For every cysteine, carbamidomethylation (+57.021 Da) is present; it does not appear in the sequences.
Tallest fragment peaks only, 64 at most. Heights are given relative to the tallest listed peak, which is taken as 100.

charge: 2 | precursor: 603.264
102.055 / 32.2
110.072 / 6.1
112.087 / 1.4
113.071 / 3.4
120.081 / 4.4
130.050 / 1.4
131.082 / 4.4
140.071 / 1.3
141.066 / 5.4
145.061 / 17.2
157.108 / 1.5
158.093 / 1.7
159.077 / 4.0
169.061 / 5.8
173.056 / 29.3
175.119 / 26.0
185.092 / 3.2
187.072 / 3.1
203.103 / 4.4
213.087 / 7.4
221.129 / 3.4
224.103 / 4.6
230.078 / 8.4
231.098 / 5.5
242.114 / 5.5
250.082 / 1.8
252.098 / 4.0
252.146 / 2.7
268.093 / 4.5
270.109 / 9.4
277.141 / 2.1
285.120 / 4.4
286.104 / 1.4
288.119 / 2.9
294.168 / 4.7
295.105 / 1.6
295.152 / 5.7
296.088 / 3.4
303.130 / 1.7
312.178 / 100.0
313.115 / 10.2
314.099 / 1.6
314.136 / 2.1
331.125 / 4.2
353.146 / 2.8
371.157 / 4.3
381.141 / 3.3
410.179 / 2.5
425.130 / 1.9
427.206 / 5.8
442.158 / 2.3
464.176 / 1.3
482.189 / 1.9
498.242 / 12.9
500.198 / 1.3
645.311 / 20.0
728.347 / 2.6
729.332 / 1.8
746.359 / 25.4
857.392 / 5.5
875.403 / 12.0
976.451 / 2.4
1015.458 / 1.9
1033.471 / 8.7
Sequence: [+43.0058]-EGTETFADHR - 0.99
Mods: carbamylation on the N-terminus | Theoretical neutral mass: 1204.5109 Da | Share of listed intensity explained: 84% | Backbone bonds with an ion: 9 of 9 | Source protein: Talin-1 (TLN1, Q9Y490) | Residues: 2007-2016 | Observed mass: 1204.513 Da | Residues whose order the peaks leave open: none
Peak assignments:
102.055 / 32.2 (imm. E)
110.072 / 6.1 (imm. H)
112.087 / 1.4 (imm. R-NH3)
113.071 / 3.4 (unknown)
120.081 / 4.4 (imm. F)
130.050 / 1.4 (unknown)
131.082 / 4.4 (internal-GT-CO)
140.071 / 1.3 (unknown)
141.066 / 5.4 (internal-GT-H2O)
145.061 / 17.2 (a1)
157.108 / 1.5 (y1-H2O)
158.093 / 1.7 (y1-NH3)
159.077 / 4.0 (internal-GT)
169.061 / 5.8 (unknown)
173.056 / 29.3 (b1)
175.119 / 26.0 (y1)
185.092 / 3.2 (unknown)
187.072 / 3.1 (internal-AD)
203.103 / 4.4 (internal-TE-CO)
213.087 / 7.4 (internal-TE-H2O)
221.129 / 3.4 (unknown)
224.103 / 4.6 (unknown)
230.078 / 8.4 (b2)
231.098 / 5.5 (internal-TE)
242.114 / 5.5 (unknown)
250.082 / 1.8 (unknown)
252.098 / 4.0 (unknown)
252.146 / 2.7 (unknown)
268.093 / 4.5 (unknown)
270.109 / 9.4 (internal-GTE-H2O)
277.141 / 2.1 (unknown)
285.120 / 4.4 (unknown)
286.104 / 1.4 (unknown)
288.119 / 2.9 (internal-GTE)
294.168 / 4.7 (y2-H2O)
295.105 / 1.6 (unknown)
295.152 / 5.7 (y2-NH3)
296.088 / 3.4 (unknown)
303.130 / 1.7 (a3)
312.178 / 100.0 (y2)
313.115 / 10.2 (b3-H2O)
314.099 / 1.6 (unknown)
314.136 / 2.1 (unknown)
331.125 / 4.2 (b3)
353.146 / 2.8 (unknown)
371.157 / 4.3 (unknown)
381.141 / 3.3 (unknown)
410.179 / 2.5 (y3-NH3)
425.130 / 1.9 (unknown)
427.206 / 5.8 (y3)
442.158 / 2.3 (b4-H2O)
464.176 / 1.3 (unknown)
482.189 / 1.9 (unknown)
498.242 / 12.9 (y4)
500.198 / 1.3 (unknown)
645.311 / 20.0 (y5)
728.347 / 2.6 (y6-H2O)
729.332 / 1.8 (y6-NH3)
746.359 / 25.4 (y6)
857.392 / 5.5 (y7-H2O)
875.403 / 12.0 (y7)
976.451 / 2.4 (y8)
1015.458 / 1.9 (y9-H2O)
1033.471 / 8.7 (y9)

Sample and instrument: The sample is from Homo sapiens. The sample: clinical group: histologically normal; time: adult; material: platelets; extract: basic reversed-phase peptide fractionation; method: basic reversed-phase fractionation, LTQ Orbitrap Velos; fraction: 03. Peptides were generated by digestion with trypsin. Acquired with HCD fragmentation.